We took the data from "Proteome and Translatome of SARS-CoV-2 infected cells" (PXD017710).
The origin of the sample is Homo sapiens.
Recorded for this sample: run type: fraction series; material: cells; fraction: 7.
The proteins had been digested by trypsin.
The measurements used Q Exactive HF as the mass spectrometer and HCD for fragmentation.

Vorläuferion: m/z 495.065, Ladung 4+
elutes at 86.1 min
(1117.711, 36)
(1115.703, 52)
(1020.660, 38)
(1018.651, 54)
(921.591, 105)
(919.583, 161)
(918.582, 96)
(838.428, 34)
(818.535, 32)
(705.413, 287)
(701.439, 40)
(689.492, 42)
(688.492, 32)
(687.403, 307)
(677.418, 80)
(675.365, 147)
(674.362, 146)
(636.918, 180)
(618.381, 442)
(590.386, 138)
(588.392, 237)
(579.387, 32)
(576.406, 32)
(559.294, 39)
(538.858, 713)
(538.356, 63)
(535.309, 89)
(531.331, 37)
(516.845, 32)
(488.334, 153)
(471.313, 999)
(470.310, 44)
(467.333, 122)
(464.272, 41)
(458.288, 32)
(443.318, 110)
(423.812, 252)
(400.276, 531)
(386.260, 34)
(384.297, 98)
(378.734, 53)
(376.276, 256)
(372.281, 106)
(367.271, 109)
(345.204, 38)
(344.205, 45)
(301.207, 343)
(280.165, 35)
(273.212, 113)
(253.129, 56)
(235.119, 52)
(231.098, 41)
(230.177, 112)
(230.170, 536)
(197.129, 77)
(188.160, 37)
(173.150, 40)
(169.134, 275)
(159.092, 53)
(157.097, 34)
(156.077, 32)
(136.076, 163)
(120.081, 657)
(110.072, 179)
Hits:
#1 [+229.1629]-AVAFSPVTELK[+229.1629]K[+229.1629] 0.99
Modified residues: a TMT 6/10/11-plex tag on the N-terminus, a TMT 6/10/11-plex tag on K11 and a TMT 6/10/11-plex tag on K12
Elemental formula: C84[13C]12H160N17[15N]3O23
Calculated mass: 1976.2279 Da
Bonds covered: 11 of 11
Protein's organism: Homo sapiens
Stretches of unproven order: none
Annotated peaks:
- 120.081: immonium F
- 169.134: internal PV-CO
- 197.129: internal PV
- 230.170: whole tag
- 231.098: internal TE
- 273.212: a1
- 301.207: b1
- 367.271: y2²⁺
- 372.281: a2
- 376.276: y1
- 400.276: b2
- 423.812: y3²⁺
- 443.318: a3
- 471.313: b3
- 488.334: y4²⁺
- 538.858: y5²⁺
- 579.387: y6-H2O²⁺
- 588.392: y6²⁺
- 590.386: a4
- 618.381: b4
- 636.918: y7²⁺
- 677.418: a5
- 687.403: b5-H2O
- 701.439: internal TELK[+229.1629]
- 705.413: b5